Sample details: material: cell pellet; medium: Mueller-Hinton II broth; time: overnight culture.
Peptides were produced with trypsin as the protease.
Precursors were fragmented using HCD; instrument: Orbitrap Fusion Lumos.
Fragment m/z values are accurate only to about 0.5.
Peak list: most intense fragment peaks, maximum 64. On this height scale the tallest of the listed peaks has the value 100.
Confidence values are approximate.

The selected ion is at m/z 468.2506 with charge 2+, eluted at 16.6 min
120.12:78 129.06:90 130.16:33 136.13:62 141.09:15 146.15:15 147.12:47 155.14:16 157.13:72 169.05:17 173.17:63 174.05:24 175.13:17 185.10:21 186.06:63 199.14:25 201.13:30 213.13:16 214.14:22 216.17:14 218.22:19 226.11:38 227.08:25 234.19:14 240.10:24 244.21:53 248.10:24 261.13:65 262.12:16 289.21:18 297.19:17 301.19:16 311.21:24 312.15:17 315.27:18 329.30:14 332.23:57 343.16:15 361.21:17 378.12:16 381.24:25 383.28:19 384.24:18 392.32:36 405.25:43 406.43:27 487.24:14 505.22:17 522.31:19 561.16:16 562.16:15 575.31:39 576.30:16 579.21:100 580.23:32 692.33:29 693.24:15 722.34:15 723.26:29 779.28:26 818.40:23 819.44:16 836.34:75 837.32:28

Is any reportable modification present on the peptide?
Affirmative: oxidation to kynurenine on W6.

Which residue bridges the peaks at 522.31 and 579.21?
A difference of 56.90 is observed; it matches glycine (G), residue mass 57.02.

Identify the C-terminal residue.
K (lysine).

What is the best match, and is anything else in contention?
{"VGSLGW(kyn)ANK": "90%"}

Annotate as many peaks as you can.
129.06: a2+, 147.12: y1+, 157.13: b2+, 216.17: a3+, 226.11: b3-H2O+, 244.21: b3+, 261.13: y2+, 332.23: y3+, 505.22: y4-NH3+, 522.31: y4+, 579.21: y5+, 580.23: y5+ M+1, 692.33: y6+, 693.24: y6+ M+1, 779.28: y7+, 818.40: y8-H2O+, 836.34: y8+, 837.32: y8+ M+1

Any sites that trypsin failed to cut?
Zero missed sites.

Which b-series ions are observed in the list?
b2 and b3.

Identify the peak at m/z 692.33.
Ion y6+ is the peak at m/z 692.33: the last 6 residues (LGWANK), charge 1+.